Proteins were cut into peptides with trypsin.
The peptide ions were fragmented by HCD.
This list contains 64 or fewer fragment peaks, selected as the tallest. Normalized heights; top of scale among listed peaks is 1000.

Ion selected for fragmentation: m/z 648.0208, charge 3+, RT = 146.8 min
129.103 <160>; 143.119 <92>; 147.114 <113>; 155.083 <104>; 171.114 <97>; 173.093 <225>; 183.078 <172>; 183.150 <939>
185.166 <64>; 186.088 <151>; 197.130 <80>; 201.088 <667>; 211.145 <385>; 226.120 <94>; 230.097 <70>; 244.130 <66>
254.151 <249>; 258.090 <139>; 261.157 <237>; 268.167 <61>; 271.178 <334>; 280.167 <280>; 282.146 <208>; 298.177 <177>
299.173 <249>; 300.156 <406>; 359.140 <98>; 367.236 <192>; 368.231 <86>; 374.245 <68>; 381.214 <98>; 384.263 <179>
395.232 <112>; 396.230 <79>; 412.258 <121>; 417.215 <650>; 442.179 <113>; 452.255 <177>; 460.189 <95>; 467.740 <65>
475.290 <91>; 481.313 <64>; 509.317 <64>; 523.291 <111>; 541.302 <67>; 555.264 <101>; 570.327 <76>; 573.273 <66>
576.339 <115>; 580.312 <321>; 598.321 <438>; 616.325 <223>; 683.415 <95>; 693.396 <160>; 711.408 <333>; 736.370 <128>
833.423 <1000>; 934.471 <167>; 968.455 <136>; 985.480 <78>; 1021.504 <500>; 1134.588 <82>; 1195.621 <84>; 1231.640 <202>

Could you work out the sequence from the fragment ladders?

Taking the precursor at m/z 648.0208 with its charge of 3+, we get a neutral mass of 1941.041 Da.

y series, C-terminal end first, starting from the mass of water plus a proton (19.018):
y1 147.114: +128.096 = K
y2 261.157: +114.043 = N
y3 374.245: +113.088 = L/I
y4 475.290: +101.045 = T
y5 576.339: +101.049 = T
y6 736.370: +160.031 = C(+57.02)
y7 833.423: +97.053 = P
y8 934.471: +101.048 = T
y9 1021.504: +87.033 = S
y10 1134.588: +113.084 = L/I
y11 1231.640: +97.052 = P
Taking the last y ion from MH+ leaves 710.41 = residues left unassigned

We read the b series from the N-terminus, starting from a proton (1.007):
b2 201.088: +200.081 = a gap that could be A + E
b3 300.156: +99.068 = V
b 541.302: +241.146 = a gap that could be L/I + Q
b 598.321: +57.019 = G
b 711.408: +113.087 = L/I

Result: [gap 200.081]V[gap 241.146]GLPLSTPC[+57.0215]TTLNK, incomplete where a mass is shown. Read L as L or I.

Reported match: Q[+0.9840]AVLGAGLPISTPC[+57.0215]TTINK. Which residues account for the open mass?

Gap 200.081 -> Q[+0.9840]A (200.080)
Gap 241.146 -> LGA (241.143)
Peptide mass: 1941.024 Da (calculated).

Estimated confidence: high, 99%
Peak annotations:
ion	m/z
y1 +K	147.114
y2 +N	261.157
y3 +I	374.245
y4 +T	475.290
y5 +T	576.339
y6 +C[+57.0215]	736.370
y7 +P	833.423
y7++	417.215
y8 +T	934.471
y8++	467.740
y9 +S	1021.504
y10 +I	1134.588
y11 +P	1231.640
y11++	616.325
b2 +Q[+0.9840]A	201.088
b3 +V	300.156
b6 +LGA	541.302
b7 +G	598.321
b8 +L	711.408
y1-H2O	129.103
y2-NH3	244.130
b2-H2O	183.078
b3-H2O	282.146
b4-H2O	395.232
b5-H2O	452.255
b6-H2O	523.291
b7-H2O	580.312
b8-H2O	693.396
a2	173.093
a7	570.327
a8	683.415
int(AV-CO)	143.119
int(AV)	171.114
int(LP-CO)	183.150
int(GAG)	186.088
int(LP)	211.145
int(PC[+57.0215]-CO)	230.097
int(PC[+57.0215])	258.090
int(GLP)	268.167
int(PIS-H2O)	280.167
int(PIS)	298.177
int(LGAG)	299.173
int(TPC[+57.0215])	359.140
int(TPC[+57.0215]T)	460.189
int(PC[+57.0215]TTI)	573.273